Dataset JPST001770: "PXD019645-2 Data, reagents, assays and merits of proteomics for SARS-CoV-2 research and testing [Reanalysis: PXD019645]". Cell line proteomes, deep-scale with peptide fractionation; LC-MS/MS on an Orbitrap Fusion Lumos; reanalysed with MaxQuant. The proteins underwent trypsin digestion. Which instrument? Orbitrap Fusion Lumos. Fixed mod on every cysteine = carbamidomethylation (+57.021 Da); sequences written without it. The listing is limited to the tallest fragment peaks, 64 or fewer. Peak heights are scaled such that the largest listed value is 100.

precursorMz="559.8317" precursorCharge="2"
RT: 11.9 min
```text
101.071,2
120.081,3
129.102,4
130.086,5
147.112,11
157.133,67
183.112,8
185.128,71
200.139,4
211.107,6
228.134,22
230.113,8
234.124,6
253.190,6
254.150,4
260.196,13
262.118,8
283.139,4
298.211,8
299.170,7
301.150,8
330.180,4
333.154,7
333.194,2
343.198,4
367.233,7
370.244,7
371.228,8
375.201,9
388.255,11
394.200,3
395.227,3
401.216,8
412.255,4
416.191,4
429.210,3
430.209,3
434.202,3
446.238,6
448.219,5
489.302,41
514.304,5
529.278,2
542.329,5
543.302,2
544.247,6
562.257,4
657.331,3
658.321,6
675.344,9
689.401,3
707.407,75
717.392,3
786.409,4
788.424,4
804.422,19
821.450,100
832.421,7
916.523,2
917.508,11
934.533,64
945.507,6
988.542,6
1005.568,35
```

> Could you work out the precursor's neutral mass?
1117.649 Da [(m/z − 1.00728) × 2].

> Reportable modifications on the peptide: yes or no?
Negative.

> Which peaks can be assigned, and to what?
imm Q = 101.07, imm F = 120.08, y1-H2O+ = 129.10, y1-NH3+ = 130.09, y1+ = 147.11, a2+ = 157.13, b2+ = 185.13, internal LN-CO = 200.14, internal LN = 228.13, internal TQ = 230.11, internal NF-CO = 234.12, y2+ = 260.20, internal NF = 262.12, internal ATQ-H2O = 283.14, b3+ = 298.21, internal ALN = 299.17, internal ATQ = 301.15, internal NFA = 333.15, internal TQI = 343.20, y3-H2O+ = 370.24, y3-NH3+ = 371.23, internal LNF = 375.20, y3+ = 388.26, b4-NH3+ = 395.23, b4+ = 412.26, internal NFAT = 434.20, internal ALNF = 446.24, internal FATQ = 448.22, y4+ = 489.30, y5-H2O+ = 542.33, y6-H2O+ = 689.40, y6+ = 707.41, y7-NH3+ = 804.42, y7+ = 821.45, y8-H2O+ = 916.52, y8-NH3+ = 917.51, y8+ = 934.53, y9-NH3+ = 988.54, y9+ = 1005.57

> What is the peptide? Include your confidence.
LALNFATQIK
Certainty: confident, 99%

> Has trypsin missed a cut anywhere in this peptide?
No.

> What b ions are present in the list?
b2, b3 and b4.

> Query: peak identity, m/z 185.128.
The peak at m/z 185.128 belongs to b2+, i.e. the first 2 residues (LA), charge 1+.

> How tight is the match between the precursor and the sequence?
A theoretical m/z of 559.8320 puts the error at -0.6 ppm.